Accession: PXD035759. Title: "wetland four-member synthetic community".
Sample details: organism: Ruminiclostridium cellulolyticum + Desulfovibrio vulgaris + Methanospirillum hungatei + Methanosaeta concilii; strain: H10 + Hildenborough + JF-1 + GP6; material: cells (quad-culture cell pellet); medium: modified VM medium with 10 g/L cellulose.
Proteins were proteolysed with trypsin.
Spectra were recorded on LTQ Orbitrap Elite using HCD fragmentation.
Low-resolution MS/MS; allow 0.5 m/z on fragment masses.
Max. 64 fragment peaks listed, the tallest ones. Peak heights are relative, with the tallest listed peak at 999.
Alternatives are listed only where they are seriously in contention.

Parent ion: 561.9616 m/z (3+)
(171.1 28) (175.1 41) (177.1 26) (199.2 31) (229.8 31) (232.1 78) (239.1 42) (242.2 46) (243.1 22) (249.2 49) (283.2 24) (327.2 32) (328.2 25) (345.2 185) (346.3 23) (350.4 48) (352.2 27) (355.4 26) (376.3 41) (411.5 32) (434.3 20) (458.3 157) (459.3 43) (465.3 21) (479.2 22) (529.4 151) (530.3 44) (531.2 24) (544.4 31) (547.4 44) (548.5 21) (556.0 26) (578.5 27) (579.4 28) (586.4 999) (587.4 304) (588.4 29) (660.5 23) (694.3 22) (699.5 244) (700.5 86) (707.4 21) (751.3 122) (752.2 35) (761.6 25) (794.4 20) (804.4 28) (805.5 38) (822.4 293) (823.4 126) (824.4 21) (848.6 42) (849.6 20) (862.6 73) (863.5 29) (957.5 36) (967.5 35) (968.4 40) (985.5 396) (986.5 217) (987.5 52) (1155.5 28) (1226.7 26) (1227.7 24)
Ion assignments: 175.1 (y1), 232.1 (y2), 327.2 (y3-H2O), 345.2 (y3), 350.4 (y7^2), 458.3 (y4), 459.3 (y4+i), 529.4 (y5), 530.3 (y5+i), 578.5 (b10^2), 586.4 (y6), 587.4 (y6+i), 699.5 (y7), 700.5 (y7+i), 751.3 (b6), 752.2 (b6+i), 804.4 (b7-H2O), 822.4 (b7), 823.4 (b7+i), 862.6 (y8), 863.5 (y8+i), 967.5 (b8-H2O), 968.4 (b8-NH3), 985.5 (b8), 986.5 (b8+i), 1155.5 (b10), 1226.7 (b11), 1227.7 (b11+i)
Proposed peptide: KYTENDAYIGALIGR [99%]
Modified residues: none
Molecular formula: C75H118N20O24
Precursor mass error: +0.1 ppm
Share of listed intensity explained: 79%
Bond coverage: 9 of 14
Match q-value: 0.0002
Source protein: Aldose 1-epimerase (Ccel_1431, B8I1I7)
Position in protein: 63-77
Protein's organism: Ruminiclostridium cellulolyticum
Observed mass: 1682.863 Da